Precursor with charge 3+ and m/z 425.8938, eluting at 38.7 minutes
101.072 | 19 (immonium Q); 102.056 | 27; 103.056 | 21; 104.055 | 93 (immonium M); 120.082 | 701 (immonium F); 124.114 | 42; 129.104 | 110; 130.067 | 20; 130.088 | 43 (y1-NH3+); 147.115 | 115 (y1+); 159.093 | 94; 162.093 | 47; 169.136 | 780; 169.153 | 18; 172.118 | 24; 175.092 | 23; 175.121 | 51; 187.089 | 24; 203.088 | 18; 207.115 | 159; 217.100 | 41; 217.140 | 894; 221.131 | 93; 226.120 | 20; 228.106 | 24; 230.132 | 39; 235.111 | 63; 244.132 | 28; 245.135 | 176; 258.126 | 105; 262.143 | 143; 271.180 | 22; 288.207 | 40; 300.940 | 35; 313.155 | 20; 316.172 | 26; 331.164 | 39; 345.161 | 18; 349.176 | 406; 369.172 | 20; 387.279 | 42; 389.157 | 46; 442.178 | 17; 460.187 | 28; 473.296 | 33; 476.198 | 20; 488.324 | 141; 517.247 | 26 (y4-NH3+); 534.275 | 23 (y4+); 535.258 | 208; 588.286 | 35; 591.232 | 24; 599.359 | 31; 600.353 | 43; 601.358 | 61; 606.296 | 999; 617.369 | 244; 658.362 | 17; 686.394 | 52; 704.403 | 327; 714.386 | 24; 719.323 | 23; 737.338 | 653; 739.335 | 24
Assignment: TTHLAAFMQQK
Conf.: low
Precursor neutral mass: 1274.660 Da

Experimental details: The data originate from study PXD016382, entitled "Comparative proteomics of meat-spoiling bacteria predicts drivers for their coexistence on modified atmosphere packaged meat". Experimental condition: material: bacterial cells; medium: meat simulation medium; time: exponential growth phase. Digestion of the proteins employed trypsin. Instrument: Q Exactive HF-X (fragmentation by HCD).